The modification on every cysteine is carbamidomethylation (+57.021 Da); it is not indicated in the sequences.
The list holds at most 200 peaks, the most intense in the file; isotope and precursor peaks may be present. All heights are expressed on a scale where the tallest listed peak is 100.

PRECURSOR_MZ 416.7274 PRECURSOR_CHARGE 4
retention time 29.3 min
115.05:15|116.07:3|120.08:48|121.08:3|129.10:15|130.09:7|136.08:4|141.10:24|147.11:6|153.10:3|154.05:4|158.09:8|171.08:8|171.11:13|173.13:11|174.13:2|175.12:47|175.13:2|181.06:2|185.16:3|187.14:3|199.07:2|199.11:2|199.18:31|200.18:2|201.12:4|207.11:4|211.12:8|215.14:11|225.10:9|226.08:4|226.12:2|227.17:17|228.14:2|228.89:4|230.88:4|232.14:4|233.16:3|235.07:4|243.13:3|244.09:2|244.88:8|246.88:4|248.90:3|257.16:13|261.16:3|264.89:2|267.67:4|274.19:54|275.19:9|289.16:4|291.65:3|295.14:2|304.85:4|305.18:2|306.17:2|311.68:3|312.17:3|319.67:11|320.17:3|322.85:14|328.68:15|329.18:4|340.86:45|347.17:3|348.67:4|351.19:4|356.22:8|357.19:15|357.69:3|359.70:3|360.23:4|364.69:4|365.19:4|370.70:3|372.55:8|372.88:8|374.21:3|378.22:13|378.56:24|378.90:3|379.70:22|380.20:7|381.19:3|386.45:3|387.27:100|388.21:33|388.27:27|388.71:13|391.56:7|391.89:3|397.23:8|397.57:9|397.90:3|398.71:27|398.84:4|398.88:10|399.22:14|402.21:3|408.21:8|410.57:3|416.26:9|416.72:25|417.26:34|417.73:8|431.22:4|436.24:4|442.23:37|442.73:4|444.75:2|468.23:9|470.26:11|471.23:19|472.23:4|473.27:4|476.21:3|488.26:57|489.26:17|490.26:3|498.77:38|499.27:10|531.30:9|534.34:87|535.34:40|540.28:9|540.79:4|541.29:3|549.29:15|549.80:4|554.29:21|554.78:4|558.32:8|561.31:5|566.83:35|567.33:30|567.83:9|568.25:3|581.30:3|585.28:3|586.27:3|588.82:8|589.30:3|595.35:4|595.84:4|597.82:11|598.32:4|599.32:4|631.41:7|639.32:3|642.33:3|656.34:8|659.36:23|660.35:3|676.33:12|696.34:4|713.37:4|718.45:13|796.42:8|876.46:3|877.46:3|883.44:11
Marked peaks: 175.12 = y1 +R; 289.16 = y2 +N; 531.30 = y3 +K[+114.0429]; 659.36 = y4 +Q; 796.42 = y5 +H; 398.71 = y5++; 883.44 = y6 +S; 442.23 = y6++; 498.77 = y7++ +I; 549.29 = y8++ +T; 597.82 = y9++ +P; 398.88 = y9+++; 227.17 = b2 +LL; 356.22 = b3 +E; 470.26 = b4 +N; 158.09 = y1-NH3; 642.33 = y4-NH3; 540.28 = y8-H2O++; 588.82 = y9-H2O++; 589.30 = y9-NH3++; 199.18 = a2; 416.72 = prec++++; 200.18 = a2 M+1; 399.22 = y9+++ M+1; 442.73 = y6++ M+1; 499.27 = y7++ M+1; 540.79 = y8-H2O++ M+1; 541.29 = y8-H2O++ M+2; 549.80 = y8++ M+1; 598.32 = y9++ M+1
Match: LLENPTISHQK[+114.0429]NR [almost certain]
Molecular formula: C70H118N24O23
Calculated monoisotopic mass: 1662.8802 Da
Error: +0.2 ppm
Intensity explained: 24%
Bond coverage: 11 of 12
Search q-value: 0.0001
Source protein: Condensin complex subunit 1 (Ncapd2, Q8K2Z4)
Protein's organism: Mus musculus
Neutral mass: 1662.880 Da
Order not shown by the fragments: none

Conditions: Species sampled: Mus musculus. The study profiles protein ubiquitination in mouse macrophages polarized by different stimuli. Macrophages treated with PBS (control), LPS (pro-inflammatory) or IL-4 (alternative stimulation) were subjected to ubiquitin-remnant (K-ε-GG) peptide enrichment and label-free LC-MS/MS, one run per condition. Sample details: material: macrophages; treatment: interleukin-4; extract: K-ε-GG ubiquitin remnant peptide enrichment. Protein digestion was performed with trypsin. Instrument used: Q Exactive. Fragmentation used: HCD.